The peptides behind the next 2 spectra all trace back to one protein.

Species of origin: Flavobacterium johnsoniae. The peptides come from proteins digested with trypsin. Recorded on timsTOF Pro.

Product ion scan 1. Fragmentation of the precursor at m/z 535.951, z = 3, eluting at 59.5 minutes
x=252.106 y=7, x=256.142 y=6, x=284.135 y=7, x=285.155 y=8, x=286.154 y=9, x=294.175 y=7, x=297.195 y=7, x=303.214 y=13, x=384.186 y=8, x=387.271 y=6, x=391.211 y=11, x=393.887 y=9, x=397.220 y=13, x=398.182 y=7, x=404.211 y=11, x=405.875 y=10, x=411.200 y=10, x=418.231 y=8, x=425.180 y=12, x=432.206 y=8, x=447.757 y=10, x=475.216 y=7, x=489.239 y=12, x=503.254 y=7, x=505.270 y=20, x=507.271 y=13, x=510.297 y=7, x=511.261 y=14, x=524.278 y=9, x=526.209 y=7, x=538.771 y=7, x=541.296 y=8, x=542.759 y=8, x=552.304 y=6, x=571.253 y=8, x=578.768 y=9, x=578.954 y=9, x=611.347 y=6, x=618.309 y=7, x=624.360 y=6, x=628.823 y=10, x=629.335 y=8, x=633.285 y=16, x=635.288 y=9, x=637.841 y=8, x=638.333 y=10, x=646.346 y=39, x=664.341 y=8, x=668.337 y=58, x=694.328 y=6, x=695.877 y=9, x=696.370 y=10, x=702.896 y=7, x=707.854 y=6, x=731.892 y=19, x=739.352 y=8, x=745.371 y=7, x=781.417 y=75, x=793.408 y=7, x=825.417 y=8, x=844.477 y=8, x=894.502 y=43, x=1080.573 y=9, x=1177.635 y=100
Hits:
- GSAVNPWLIYSDKR - almost certain
Peaks accounted for:
x=252.106 y=7 <?>, x=256.142 y=6 <?>, x=284.135 y=7 <?>, x=285.155 y=8 <int AVN>, x=286.154 y=9 <?>, x=294.175 y=7 <?>, x=297.195 y=7 <?>, x=303.214 y=13 <y2>, x=384.186 y=8 <?>, x=387.271 y=6 <?>, x=391.211 y=11 <y6^2>, x=393.887 y=9 <?>, x=397.220 y=13 <int PWL>, x=398.182 y=7 <int NPW>, x=404.211 y=11 <?>, x=405.875 y=10 <?>, x=411.200 y=10 <b5-H2O>, x=418.231 y=8 <?>, x=425.180 y=12 <?>, x=432.206 y=8 <?>, x=447.757 y=10 <y7^2>, x=475.216 y=7 <?>, x=489.239 y=12 <?>, x=503.254 y=7 <?>, x=505.270 y=20 <y4>, x=507.271 y=13 <?>, x=510.297 y=7 <?>, x=511.261 y=14 <?>, x=524.278 y=9 <?>, x=526.209 y=7 <?>, x=538.771 y=7 <?>, x=541.296 y=8 <?>, x=542.759 y=8 <?>, x=552.304 y=6 <?>, x=571.253 y=8 <?>, x=578.768 y=9 <?>, x=578.954 y=9 <?>, x=611.347 y=6 <?>, x=618.309 y=7 <?>, x=624.360 y=6 <?>, x=628.823 y=10 <?>, x=629.335 y=8 <?>, x=633.285 y=16 <?>, x=635.288 y=9 <?>, x=637.841 y=8 <y10-NH3^2>, x=638.333 y=10 <?>, x=646.346 y=39 <y10^2>, x=664.341 y=8 <?>, x=668.337 y=58 <y5>, x=694.328 y=6 <b7-H2O>, x=695.877 y=9 <y11^2>, x=696.370 y=10 <?>, x=702.896 y=7 <?>, x=707.854 y=6 <b13-NH3^2>, x=731.892 y=19 <?>, x=739.352 y=8 <?>, x=745.371 y=7 <?>, x=781.417 y=75 <y6>, x=793.408 y=7 <?>, x=825.417 y=8 <b8>, x=844.477 y=8 <?>, x=894.502 y=43 <y7>, x=1080.573 y=9 <y8>, x=1177.635 y=100 <y9>

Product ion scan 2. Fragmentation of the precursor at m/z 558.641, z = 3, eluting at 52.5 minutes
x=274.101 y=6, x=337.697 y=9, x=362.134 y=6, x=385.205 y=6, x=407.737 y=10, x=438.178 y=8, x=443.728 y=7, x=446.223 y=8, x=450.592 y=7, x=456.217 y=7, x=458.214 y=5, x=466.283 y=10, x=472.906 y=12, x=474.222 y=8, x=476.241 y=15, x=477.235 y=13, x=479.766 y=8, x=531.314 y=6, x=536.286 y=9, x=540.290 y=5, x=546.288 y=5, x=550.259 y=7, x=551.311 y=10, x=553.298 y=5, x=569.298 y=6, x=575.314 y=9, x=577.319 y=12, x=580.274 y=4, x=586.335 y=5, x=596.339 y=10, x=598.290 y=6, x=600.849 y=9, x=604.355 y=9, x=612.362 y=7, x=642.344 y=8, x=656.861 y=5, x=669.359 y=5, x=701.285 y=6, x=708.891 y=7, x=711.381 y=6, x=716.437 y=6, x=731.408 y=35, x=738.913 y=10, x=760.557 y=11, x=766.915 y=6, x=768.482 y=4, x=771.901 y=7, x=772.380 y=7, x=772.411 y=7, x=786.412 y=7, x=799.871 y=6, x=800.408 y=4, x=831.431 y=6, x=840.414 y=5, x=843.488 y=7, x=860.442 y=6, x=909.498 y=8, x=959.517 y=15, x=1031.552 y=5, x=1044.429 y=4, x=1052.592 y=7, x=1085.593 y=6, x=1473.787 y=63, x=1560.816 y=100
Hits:
- ISGSELKVEGVVDVSR - almost certain
Peaks accounted for:
x=274.101 y=6 <int GSE>, x=337.697 y=9 <y6^2>, x=362.134 y=6 <?>, x=385.205 y=6 <int VEGV>, x=407.737 y=10 <b8^2>, x=438.178 y=8 <?>, x=443.728 y=7 <?>, x=446.223 y=8 <a5>, x=450.592 y=7 <?>, x=456.217 y=7 <b5-H2O>, x=458.214 y=5 <?>, x=466.283 y=10 <?>, x=472.906 y=12 <?>, x=474.222 y=8 <b5>, x=476.241 y=15 <y4>, x=477.235 y=13 <?>, x=479.766 y=8 <?>, x=531.314 y=6 <?>, x=536.286 y=9 <?>, x=540.290 y=5 <?>, x=546.288 y=5 <?>, x=550.259 y=7 <?>, x=551.311 y=10 <?>, x=553.298 y=5 <?>, x=569.298 y=6 <b6-H2O>, x=575.314 y=9 <y5>, x=577.319 y=12 <?>, x=580.274 y=4 <?>, x=586.335 y=5 <?>, x=596.339 y=10 <?>, x=598.290 y=6 <?>, x=600.849 y=9 <y11^2>, x=604.355 y=9 <?>, x=612.362 y=7 <?>, x=642.344 y=8 <?>, x=656.861 y=5 <y12-NH3^2>, x=669.359 y=5 <?>, x=701.285 y=6 <?>, x=708.891 y=7 <y13^2>, x=711.381 y=6 <?>, x=716.437 y=6 <?>, x=731.408 y=35 <y7>, x=738.913 y=10 <?>, x=760.557 y=11 <?>, x=766.915 y=6 <?>, x=768.482 y=4 <?>, x=771.901 y=7 <y15-H2O^2>, x=772.380 y=7 <?>, x=772.411 y=7 <y15-NH3^2>, x=786.412 y=7 <?>, x=799.871 y=6 <?>, x=800.408 y=4 <?>, x=831.431 y=6 <?>, x=840.414 y=5 <?>, x=843.488 y=7 <?>, x=860.442 y=6 <y8>, x=909.498 y=8 <?>, x=959.517 y=15 <y9>, x=1031.552 y=5 <?>, x=1044.429 y=4 <?>, x=1052.592 y=7 <?>, x=1085.593 y=6 <?>, x=1473.787 y=63 <y14>, x=1560.816 y=100 <y15>

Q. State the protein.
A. TonB-linked outer membrane protein, SusC/RagA family (SAMN05444388_11091, A0A1M5SQC9).

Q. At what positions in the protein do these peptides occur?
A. ISGSELKVEGVVDVSR (243-258), GSAVNPWLIYSDKR (1194-1207).

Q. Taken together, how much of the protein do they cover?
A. The peptides include 30 of the 1237 residues of the protein (2%).